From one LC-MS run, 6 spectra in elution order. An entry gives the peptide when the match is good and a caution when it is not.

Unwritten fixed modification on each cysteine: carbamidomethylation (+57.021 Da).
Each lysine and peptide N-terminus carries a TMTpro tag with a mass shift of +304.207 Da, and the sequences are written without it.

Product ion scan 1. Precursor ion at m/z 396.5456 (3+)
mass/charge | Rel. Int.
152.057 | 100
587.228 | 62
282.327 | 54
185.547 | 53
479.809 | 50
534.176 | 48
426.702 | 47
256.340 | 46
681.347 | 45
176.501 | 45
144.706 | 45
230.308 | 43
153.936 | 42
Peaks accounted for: none
Proposed peptides: no peptide assigned
Observed mass: 1186.615 Da

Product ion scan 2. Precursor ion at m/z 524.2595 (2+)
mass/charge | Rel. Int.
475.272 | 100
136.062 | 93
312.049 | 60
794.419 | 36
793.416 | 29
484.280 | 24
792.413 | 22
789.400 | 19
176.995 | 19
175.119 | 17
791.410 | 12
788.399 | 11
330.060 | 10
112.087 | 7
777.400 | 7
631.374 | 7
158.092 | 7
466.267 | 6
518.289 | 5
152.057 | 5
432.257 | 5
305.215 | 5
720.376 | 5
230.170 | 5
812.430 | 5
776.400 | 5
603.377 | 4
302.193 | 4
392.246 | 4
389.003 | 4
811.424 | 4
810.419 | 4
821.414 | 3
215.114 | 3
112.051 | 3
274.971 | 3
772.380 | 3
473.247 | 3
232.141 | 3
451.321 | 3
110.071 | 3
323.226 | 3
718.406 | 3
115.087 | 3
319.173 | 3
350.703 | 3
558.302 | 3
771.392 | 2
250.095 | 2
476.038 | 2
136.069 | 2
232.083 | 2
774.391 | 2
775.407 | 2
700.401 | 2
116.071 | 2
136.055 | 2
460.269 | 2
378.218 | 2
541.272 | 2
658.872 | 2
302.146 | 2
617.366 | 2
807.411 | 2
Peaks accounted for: y1 +R 175.12, y2 +G 232.14, y3 +S 319.17, y4 +L 432.26, b1 +S 392.25, y1-NH3 158.09, y2-NH3 215.11, y3-NH3 302.15, y6-H3PO4 558.30, b3-H3PO4 518.29, b4-H3PO4 631.37, b5-H3PO4 718.41, precursor-H3PO4²⁺ 475.27, immonium R-NH3 112.09, whole tag 305.22
Proposed peptides:
1) SGS(+79.97)LSGR (prob. 85%)
Monoisotopic mass: 1046.5082 Da | Share of listed intensity explained: 28% | Backbone bonds with an ion: 5 of 6 | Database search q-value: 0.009 | Observed mass: 1046.504 Da

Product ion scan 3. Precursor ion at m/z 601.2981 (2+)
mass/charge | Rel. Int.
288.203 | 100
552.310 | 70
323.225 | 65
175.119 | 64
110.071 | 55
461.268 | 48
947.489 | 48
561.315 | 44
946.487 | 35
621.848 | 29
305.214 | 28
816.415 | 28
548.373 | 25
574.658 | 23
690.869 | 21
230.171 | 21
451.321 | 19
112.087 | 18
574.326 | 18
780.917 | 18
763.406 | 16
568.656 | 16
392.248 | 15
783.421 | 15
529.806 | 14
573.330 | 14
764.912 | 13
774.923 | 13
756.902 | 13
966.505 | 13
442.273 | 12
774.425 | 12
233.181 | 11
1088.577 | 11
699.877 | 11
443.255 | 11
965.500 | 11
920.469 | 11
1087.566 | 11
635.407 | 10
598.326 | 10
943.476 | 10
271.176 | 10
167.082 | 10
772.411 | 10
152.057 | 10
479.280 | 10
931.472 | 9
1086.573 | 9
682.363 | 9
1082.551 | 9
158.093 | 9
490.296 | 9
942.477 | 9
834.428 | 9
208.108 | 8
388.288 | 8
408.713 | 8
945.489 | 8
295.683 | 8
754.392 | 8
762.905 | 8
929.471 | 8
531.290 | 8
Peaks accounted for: y1 +R 175.12, y2 +L 288.20, y4 +QD 531.29, b2 +AN 490.30, y1-NH3 158.09, y2-NH3 271.18, b3-H3PO4 573.33, b5-H3PO4 816.42, precursor-H3PO4²⁺ 552.31, immonium R-NH3 112.09, whole tag 305.21
Proposed peptides:
1) ANT(+79.97)QDLR (prob. 70%)
Observed mass: 1200.582 Da

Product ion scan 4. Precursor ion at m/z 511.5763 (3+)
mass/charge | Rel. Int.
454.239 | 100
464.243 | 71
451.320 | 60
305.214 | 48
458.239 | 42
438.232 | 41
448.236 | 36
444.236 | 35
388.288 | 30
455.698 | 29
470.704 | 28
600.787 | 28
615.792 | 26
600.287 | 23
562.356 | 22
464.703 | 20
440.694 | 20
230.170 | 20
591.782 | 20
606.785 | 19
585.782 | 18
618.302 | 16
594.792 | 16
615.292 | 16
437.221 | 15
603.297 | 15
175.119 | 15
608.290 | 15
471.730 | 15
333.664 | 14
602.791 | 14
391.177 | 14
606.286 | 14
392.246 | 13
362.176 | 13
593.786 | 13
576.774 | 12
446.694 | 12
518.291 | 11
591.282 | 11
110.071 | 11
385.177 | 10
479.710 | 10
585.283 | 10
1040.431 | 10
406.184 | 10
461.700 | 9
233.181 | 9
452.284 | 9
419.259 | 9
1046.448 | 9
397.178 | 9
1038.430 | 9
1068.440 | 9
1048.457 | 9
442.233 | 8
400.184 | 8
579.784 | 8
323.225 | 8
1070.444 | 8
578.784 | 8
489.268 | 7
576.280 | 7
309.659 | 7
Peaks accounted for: none
Proposed peptides: no peptide assigned
Observed mass: 1531.707 Da

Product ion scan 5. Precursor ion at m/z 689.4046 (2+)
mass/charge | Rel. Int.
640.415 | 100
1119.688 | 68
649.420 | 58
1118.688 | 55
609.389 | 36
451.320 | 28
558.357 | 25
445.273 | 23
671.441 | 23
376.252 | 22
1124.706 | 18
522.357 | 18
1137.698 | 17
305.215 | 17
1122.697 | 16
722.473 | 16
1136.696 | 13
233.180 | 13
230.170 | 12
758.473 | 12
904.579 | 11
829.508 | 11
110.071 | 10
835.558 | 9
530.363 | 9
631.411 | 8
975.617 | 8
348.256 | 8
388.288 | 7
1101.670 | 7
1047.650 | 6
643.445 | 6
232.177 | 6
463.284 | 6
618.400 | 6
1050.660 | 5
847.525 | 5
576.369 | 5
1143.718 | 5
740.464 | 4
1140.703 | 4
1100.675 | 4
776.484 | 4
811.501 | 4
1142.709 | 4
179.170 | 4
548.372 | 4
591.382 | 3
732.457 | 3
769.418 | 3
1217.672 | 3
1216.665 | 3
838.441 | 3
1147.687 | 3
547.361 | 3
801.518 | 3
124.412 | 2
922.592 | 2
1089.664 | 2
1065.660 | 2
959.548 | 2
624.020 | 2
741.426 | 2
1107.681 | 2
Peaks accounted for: y1 +K 451.32, y2 +A 522.36, y3 +S 609.39, y4 +L 722.47, y5 +L 835.56, b1 +A 376.25, b4 +S(+79.97)LL 769.42, y3-H2O 591.38, y6-H3PO4 904.58, b2-H3PO4 445.27, b3-H3PO4 558.36, b4-H3PO4 671.44, b5-H3PO4 758.47, b5-H2O 838.44, b6-H3PO4 829.51, a1 348.26, a4 741.43, precursor-H3PO4²⁺ 640.42, whole tag 305.22
Proposed peptides:
1) AS(+79.97)LLSAK (prob. 98%)
Monoisotopic mass: 1376.7926 Da | Share of listed intensity explained: 46% | Backbone bonds with an ion: 6 of 6 | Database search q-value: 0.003 | Observed mass: 1376.795 Da

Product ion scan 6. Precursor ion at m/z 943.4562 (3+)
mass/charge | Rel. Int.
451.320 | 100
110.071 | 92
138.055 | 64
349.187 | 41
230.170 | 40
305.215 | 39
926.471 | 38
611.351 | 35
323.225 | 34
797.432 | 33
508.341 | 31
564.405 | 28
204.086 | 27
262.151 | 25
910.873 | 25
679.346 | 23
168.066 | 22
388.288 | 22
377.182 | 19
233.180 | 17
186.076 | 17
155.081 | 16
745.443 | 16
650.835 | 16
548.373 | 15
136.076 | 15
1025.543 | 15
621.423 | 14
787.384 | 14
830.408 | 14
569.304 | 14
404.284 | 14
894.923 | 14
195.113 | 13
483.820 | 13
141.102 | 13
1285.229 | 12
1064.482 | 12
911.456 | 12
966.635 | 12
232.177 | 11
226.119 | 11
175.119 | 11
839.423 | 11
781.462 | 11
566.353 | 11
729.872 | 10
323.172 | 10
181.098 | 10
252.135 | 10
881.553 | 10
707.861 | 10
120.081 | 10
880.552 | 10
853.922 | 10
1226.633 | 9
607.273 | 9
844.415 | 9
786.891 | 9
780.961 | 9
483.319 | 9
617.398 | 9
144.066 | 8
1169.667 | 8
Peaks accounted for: none
Proposed peptides: unassigned
Observed mass: 2827.347 Da

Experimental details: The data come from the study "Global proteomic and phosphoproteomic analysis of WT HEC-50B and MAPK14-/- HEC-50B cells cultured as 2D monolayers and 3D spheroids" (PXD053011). The sample material stems from Homo sapiens. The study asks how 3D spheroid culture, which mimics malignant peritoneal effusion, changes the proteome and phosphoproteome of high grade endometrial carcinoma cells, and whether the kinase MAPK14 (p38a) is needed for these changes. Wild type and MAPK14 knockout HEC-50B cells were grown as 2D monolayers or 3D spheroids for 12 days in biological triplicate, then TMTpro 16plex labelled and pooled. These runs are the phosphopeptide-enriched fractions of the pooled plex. CSK lysis, reduction/alkylation, LysC/trypsin digestion, TMTpro 16plex labelling, pooling, high pH reversed-phase fractionation, Fe-NTA phosphopeptide enrichment; nanoLC on Aurora C18, 100 min gradient, Orbitrap Exploris 480 turboTMTpro, HCD. Proteins were digested with trypsin. Instrument and fragmentation method: Orbitrap Exploris 480, HCD.